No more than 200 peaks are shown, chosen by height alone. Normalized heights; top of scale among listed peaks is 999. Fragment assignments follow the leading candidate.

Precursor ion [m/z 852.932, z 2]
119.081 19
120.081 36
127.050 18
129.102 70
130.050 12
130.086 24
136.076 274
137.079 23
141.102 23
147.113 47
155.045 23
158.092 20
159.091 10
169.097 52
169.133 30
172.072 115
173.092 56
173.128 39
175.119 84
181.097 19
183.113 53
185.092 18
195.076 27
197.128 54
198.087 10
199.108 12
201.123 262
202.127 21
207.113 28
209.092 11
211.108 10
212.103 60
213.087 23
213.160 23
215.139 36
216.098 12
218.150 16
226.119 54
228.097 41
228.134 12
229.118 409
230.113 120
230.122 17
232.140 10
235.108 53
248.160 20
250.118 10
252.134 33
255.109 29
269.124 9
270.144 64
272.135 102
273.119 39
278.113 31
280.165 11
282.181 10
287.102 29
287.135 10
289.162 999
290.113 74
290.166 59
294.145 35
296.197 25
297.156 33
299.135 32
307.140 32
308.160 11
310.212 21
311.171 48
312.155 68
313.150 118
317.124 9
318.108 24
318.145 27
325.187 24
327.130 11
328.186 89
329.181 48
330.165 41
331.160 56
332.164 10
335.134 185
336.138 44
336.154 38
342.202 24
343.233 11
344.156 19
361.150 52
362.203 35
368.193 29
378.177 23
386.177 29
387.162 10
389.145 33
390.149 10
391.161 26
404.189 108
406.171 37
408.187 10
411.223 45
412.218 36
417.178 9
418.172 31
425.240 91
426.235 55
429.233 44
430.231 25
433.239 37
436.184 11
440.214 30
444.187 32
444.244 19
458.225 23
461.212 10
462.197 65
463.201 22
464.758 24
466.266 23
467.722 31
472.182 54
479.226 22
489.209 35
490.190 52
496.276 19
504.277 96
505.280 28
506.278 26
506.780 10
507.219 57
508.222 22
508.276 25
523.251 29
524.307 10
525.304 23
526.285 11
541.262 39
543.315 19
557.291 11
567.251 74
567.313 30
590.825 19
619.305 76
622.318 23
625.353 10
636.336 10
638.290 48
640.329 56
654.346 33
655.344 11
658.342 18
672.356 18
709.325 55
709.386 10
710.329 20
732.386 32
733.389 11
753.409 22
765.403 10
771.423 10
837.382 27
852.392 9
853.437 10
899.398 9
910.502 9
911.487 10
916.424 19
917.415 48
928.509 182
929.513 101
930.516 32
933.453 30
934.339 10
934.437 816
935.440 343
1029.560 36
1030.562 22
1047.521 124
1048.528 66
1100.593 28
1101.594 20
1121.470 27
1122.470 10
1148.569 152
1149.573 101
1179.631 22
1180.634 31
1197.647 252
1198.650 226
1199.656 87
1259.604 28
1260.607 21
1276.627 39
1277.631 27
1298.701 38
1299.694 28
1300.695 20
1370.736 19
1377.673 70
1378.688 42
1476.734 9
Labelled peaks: y1 +R = 175.12; y2 +N = 289.16; y3 +N(deam) = 404.19; y4 +Y = 567.25; y5 +A = 638.29; y6 +A = 709.33; y7 +Q = 837.38; y8 +P = 934.44; y8^2 = 467.72; y9 +L = 1047.52; y10 +T = 1148.57; y11 +Q = 1276.63; y12 +T = 1377.67; y13 +V = 1476.73; b2 +VE = 229.12; b3 +V = 328.19; b4 +T = 429.23; b5 +Q = 557.29; b6 +T = 658.34; b7 +L = 771.42; y1-17 = 158.09; y2-17 = 272.14; y3-18 = 386.18; y3-17 = 387.16; y8-17 = 917.42; y11-17 = 1259.60; b2-18 = 211.11; b4-18 = 411.22; b6-18 = 640.33; b7-18 = 753.41; a2 = 201.12; internal TL-18 = 197.13; internal AY-28 = 207.11; internal TQ-18 = 212.10; internal TL = 215.14; internal PQ = 226.12; internal TQ = 230.11; internal AY = 235.11; internal PQA = 297.16; internal VTQ-18 = 311.17; internal EVT-18 = 312.16; internal TQT-18 = 313.15; internal VTQ = 329.18; internal EVT = 330.17; internal TQT = 331.16; internal PQAA = 368.19; internal VTQT = 430.23; internal TQTL = 444.24; internal EVTQ = 458.23; immonium Y = 136.08; immonium Y isotope = 137.08; a2 isotope = 202.13; b2 isotope = 230.12; y2 isotope = 290.17; internal TQT isotope = 332.16; y6 isotope = 710.33; y8 isotope = 935.44; y9 isotope = 1048.53; y10 isotope = 1149.57; y11-17 isotope = 1260.61; y11 isotope = 1277.63; y12 isotope = 1378.69
Hits: {"VEVTQTLPQAAYN(deam)NR": 0.99}
Modifications: deamidation on N13; Chemical formula: C73H117N21O26; Bonds covered: 13 of 14; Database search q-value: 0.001; Order not fixed by the main ion series: V1-E2

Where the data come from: Protease for the digest: trypsin. The peptide ions were fragmented by HCD; the mass spectrometer was Q Exactive.